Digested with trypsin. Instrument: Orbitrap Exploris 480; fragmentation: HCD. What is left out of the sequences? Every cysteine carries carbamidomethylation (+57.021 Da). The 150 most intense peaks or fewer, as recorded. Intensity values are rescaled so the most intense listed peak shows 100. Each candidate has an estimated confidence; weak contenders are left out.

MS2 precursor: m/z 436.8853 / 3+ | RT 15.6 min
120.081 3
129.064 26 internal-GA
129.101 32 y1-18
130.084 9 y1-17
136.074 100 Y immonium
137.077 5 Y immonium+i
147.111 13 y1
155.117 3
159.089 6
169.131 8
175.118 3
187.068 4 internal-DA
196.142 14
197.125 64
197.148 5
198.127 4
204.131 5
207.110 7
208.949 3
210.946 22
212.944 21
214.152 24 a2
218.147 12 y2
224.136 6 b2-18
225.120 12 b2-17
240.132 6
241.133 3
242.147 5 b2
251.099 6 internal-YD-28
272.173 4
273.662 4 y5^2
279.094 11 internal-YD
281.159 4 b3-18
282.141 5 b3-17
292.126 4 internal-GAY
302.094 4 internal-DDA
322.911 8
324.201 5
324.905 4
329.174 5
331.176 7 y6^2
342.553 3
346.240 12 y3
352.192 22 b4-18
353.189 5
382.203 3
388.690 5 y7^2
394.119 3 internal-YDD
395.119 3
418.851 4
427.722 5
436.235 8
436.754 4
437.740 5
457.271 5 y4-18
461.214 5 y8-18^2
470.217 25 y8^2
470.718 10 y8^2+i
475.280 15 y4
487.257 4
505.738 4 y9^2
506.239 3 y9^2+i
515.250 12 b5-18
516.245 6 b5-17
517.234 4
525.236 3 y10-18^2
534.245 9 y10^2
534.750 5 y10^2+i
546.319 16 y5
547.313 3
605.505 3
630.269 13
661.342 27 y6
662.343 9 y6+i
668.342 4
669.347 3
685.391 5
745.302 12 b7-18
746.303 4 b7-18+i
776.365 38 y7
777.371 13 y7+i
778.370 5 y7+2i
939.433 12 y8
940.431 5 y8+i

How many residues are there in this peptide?
The peptide is 12 residues long.

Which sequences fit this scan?
QIGAYDDAEKAK
Estimated confidence: 99%

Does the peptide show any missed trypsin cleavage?
Missed cleavage count: 1; located after K10.

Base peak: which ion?
It is Y immonium at m/z 136.074: the immonium ion of tyrosine.